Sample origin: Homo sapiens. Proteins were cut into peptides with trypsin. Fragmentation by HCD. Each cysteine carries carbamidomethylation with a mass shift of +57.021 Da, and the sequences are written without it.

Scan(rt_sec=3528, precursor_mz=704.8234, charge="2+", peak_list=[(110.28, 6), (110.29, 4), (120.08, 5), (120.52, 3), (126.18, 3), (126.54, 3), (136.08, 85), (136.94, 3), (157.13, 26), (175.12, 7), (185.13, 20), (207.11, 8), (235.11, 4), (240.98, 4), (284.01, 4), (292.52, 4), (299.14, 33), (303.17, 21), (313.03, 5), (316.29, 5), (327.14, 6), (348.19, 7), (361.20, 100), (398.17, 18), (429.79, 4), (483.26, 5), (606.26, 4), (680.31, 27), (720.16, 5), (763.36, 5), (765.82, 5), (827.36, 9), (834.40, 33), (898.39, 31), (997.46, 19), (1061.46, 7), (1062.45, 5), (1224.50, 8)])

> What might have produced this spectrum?
IAYYAM[Oxidation]GFDWR [almost certain, 99%]

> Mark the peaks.
120.08 = imm. F; 136.08 = imm. Y; 157.13 = a2; 175.12 = y1; 185.13 = b2; 207.11 = AY-CO internal; 235.11 = AY internal; 299.14 = YY-CO internal; 327.14 = YY internal; 348.19 = b3; 361.20 = y2; 398.17 = AYY internal; 606.26 = y4-NH3; 680.31 = y5; 763.36 = y6-CH4SO; 827.36 = y6; 834.40 = y7-CH4SO; 898.39 = y7; 997.46 = y8-CH4SO; 1061.46 = y8; 1224.50 = y9

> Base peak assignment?
Ion y2 is the peak at m/z 361.20: the last 2 residues (WR), charge 1+.